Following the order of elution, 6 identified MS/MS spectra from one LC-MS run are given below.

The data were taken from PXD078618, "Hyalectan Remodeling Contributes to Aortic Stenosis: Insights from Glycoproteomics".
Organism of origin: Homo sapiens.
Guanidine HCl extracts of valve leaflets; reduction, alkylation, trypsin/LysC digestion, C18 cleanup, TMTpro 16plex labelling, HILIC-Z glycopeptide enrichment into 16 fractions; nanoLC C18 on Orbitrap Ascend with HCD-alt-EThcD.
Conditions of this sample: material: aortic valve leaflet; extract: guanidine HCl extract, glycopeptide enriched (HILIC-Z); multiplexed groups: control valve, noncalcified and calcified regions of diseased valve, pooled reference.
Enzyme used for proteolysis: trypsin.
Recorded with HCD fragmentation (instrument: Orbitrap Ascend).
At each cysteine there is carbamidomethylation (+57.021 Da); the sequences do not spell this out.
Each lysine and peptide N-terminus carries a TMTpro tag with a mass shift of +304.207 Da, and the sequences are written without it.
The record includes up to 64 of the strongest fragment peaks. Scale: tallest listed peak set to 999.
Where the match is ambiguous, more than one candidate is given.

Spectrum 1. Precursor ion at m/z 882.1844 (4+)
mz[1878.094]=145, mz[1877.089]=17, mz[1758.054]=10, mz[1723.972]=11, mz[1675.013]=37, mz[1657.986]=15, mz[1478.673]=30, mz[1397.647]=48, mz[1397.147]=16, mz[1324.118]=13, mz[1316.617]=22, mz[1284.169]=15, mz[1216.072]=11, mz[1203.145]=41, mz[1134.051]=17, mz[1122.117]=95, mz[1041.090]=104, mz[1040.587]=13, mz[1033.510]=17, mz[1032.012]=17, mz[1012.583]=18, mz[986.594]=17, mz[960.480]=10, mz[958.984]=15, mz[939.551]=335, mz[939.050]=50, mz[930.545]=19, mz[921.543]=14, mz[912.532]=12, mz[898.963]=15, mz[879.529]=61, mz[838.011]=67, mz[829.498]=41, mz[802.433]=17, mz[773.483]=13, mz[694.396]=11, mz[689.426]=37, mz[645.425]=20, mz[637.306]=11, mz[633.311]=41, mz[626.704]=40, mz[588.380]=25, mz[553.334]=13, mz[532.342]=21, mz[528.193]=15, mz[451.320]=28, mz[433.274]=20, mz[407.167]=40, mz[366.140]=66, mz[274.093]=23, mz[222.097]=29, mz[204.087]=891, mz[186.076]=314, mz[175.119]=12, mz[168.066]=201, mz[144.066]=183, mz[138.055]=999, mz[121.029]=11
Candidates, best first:
#1 QVIQN[Glycan:HexNAc6Hex3Fuc1]VTHK, probability 90%
Fragment matches: 451.320 y1, 588.380 y2, 689.426 y3, 433.274 b1, 532.342 b2, 645.425 b3, 773.483 b4, 986.594 b6, 1012.583 y6-H2O, 138.055 oxonium HexNAc fragment, 144.066 oxonium HexNAc fragment, 168.066 oxonium HexNAc-2H2O, 186.076 oxonium HexNAc-H2O, 204.087 oxonium HexNAc, 366.140 oxonium HexHexNAc, 528.193 oxonium Hex2HexNAc, 626.704 Y1^3+, 694.396 Y2^3+, 802.433 Y4^3+, 838.011 Y0^2+, 939.551 Y1^2+, 1041.090 Y2^2+, 1122.117 Y3^2+, 1203.145 Y4^2+, 1284.169 Y5^2+, 1675.013 Y0, 1878.094 Y1

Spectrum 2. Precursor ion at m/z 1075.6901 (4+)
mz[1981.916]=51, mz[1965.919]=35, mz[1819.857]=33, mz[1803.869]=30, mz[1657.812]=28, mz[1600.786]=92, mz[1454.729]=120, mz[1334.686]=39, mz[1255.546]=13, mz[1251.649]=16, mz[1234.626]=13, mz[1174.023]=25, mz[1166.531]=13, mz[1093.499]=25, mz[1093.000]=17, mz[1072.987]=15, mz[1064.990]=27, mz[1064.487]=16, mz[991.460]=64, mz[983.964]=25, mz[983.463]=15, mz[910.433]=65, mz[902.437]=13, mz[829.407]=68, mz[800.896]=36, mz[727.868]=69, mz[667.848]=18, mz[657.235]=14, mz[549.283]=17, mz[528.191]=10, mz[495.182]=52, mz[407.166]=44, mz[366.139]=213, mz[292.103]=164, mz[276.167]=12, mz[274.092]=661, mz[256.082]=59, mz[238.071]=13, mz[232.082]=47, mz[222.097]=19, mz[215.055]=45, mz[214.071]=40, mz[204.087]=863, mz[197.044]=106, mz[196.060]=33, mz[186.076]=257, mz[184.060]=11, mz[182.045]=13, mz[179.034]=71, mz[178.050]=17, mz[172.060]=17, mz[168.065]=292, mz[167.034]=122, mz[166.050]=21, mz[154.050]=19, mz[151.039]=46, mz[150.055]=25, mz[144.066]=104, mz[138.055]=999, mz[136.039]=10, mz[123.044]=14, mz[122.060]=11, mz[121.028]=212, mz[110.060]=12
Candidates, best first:
#1 EDALN[Glycan:HexNAc6Hex5Fuc1NeuAc3]ETR, probability 90%
Fragment matches: 276.167 y2, 549.283 b2, 138.055 oxonium HexNAc fragment, 144.066 oxonium HexNAc fragment, 168.065 oxonium HexNAc-2H2O, 186.076 oxonium HexNAc-H2O, 204.087 oxonium HexNAc, 274.092 oxonium NeuAc-H2O, 292.103 oxonium NeuAc, 366.139 oxonium HexHexNAc, 528.191 oxonium Hex2HexNAc, 657.235 oxonium HexHexNAcNeuAc, 727.868 Y1^2+, 800.896 Y1+Fuc^2+, 829.407 Y2^2+, 902.437 Y2+Fuc^2+, 910.433 Y3^2+, 991.460 Y4^2+, 1251.649 Y0, 1454.729 Y1, 1600.786 Y1+Fuc, 1657.812 Y2, 1803.869 Y2+Fuc, 1819.857 Y3, 1981.916 Y4

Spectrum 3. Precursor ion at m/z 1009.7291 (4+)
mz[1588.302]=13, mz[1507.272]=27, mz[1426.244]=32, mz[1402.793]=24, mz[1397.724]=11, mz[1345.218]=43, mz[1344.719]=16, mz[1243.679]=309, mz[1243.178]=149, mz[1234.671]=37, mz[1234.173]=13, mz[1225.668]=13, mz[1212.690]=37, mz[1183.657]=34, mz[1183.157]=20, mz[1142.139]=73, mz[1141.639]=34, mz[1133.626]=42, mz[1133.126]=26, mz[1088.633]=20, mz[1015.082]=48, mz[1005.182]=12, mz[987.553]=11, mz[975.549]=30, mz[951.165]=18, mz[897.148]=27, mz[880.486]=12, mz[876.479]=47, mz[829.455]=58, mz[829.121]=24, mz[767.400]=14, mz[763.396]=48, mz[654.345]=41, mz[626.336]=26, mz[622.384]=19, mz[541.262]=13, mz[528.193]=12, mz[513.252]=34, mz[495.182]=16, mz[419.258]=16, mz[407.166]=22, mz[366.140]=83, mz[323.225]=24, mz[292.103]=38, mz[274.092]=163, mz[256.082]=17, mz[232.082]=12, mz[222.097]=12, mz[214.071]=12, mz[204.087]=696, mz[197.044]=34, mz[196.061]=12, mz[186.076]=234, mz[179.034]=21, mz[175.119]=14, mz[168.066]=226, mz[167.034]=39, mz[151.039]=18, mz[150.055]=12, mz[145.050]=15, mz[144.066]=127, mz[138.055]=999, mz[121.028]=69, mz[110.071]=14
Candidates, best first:
#1 NSFN[Glycan:HexNAc4Hex4NeuAc1]ISNLLVLHLSHNR picked at isotope +2, probability 90%
Fragment matches: 175.119 y1, 513.252 y4, 626.336 y5, 763.396 y6, 876.479 y7, 975.549 y8, 1088.633 y9, 1402.793 y12, 419.258 b1, 767.400 b4, 880.486 b5, 138.055 oxonium HexNAc fragment, 144.066 oxonium HexNAc fragment, 168.066 oxonium HexNAc-2H2O, 186.076 oxonium HexNAc-H2O, 204.087 oxonium HexNAc, 274.092 oxonium NeuAc-H2O, 292.103 oxonium NeuAc, 366.140 oxonium HexHexNAc, 528.193 oxonium Hex2HexNAc, 829.121 Y1^3+, 1141.639 Y0^2+, 1243.178 Y1^2+, 1344.719 Y2^2+, 110.071 immonium H, 829.455 Y1^3+ isotope, 1142.139 Y0^2+ isotope, 1243.679 Y1^2+ isotope, 1345.218 Y2^2+ isotope

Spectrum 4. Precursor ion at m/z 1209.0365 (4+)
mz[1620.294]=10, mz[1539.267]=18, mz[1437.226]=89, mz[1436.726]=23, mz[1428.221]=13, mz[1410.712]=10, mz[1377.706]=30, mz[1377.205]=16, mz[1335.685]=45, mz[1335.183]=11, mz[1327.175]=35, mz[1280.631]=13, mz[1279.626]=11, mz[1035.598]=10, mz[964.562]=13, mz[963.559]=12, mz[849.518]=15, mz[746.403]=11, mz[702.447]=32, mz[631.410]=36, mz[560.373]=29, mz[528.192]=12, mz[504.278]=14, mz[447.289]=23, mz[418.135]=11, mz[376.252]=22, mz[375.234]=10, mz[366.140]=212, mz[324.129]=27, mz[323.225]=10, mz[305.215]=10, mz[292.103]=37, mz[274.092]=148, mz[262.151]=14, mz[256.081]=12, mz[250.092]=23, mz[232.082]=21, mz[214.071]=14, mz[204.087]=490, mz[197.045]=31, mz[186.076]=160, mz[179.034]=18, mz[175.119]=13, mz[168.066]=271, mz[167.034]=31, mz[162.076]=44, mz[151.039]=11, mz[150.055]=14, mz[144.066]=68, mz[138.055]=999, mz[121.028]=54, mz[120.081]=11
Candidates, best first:
#1 AALAAFNAQNN[Glycan:HexNAc3Hex6NeuAc2]GSNFQLEEISR, probability 90%
Fragment matches: 175.119 y1, 262.151 y2, 375.234 y3, 504.278 y4, 746.403 y6, 1279.626 y11, 376.252 b1, 447.289 b2, 560.373 b3, 631.410 b4, 702.447 b5, 849.518 b6, 963.559 b7, 138.055 oxonium HexNAc fragment, 144.066 oxonium HexNAc fragment, 168.066 oxonium HexNAc-2H2O, 186.076 oxonium HexNAc-H2O, 204.087 oxonium HexNAc, 274.092 oxonium NeuAc-H2O, 292.103 oxonium NeuAc, 366.140 oxonium HexHexNAc, 528.192 oxonium Hex2HexNAc, 1335.183 Y0^2+, 1436.726 Y1^2+, 120.081 immonium F, 305.215 intact tag, 964.562 b7 isotope, 1280.631 y11 isotope

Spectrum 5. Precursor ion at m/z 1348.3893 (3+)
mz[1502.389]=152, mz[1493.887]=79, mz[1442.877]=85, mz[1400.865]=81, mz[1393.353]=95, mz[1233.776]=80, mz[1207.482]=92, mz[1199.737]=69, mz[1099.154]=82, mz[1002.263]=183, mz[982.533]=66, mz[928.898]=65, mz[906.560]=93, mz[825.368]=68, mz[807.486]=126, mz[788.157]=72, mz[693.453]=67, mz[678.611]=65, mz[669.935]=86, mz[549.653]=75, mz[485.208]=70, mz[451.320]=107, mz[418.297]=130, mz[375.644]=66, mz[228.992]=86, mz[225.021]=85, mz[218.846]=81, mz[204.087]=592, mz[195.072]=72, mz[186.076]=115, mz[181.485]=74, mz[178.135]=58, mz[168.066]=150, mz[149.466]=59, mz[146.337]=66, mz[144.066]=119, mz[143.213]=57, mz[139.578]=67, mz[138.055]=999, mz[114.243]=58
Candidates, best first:
#1 IFLKEVNDTLLVNELK with an N-glycan of about 1241 Da, composition not settled, taking the precursor as the M+1 isotope peak, probability 90%
Fragment matches: 451.320 y1, 693.453 y3, 807.486 y4, 906.560 y5, 1233.776 y8, 418.297 b1, 669.935 b6^2+, 138.055 oxonium HexNAc fragment, 144.066 oxonium HexNAc fragment, 168.066 oxonium HexNAc-2H2O, 186.076 oxonium HexNAc-H2O, 204.087 oxonium HexNAc, 1400.865 Y0^2+, 1502.389 Y1^2+

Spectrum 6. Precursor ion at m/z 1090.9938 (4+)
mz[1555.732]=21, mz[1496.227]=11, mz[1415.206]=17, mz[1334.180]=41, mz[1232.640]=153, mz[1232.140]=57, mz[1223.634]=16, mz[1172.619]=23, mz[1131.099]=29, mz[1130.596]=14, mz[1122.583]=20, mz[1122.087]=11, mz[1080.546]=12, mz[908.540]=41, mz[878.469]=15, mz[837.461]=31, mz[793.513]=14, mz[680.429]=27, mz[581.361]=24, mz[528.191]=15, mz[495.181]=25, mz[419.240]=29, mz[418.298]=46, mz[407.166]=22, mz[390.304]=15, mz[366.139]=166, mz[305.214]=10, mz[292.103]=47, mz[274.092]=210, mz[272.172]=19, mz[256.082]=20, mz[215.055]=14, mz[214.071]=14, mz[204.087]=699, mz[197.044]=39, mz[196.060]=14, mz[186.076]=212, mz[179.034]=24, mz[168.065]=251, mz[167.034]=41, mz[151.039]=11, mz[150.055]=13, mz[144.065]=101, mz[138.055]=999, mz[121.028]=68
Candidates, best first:
#1 IYVLDGTQNDTAFVFPR carrying about 2101 Da of N-glycan of unsettled composition, probability 90%
Fragment matches: 272.172 y2, 419.240 y3, 837.461 y7, 418.298 b1, 581.361 b2, 680.429 b3, 793.513 b4, 908.540 b5, 390.304 a1, 138.055 oxonium HexNAc fragment, 144.065 oxonium HexNAc fragment, 168.065 oxonium HexNAc-2H2O, 186.076 oxonium HexNAc-H2O, 204.087 oxonium HexNAc, 274.092 oxonium NeuAc-H2O, 292.103 oxonium NeuAc, 366.139 oxonium HexHexNAc, 528.191 oxonium Hex2HexNAc, 1130.596 Y0^2+, 1232.140 Y1^2+, 305.214 intact tag, 1131.099 Y0^2+ isotope, 1232.640 Y1^2+ isotope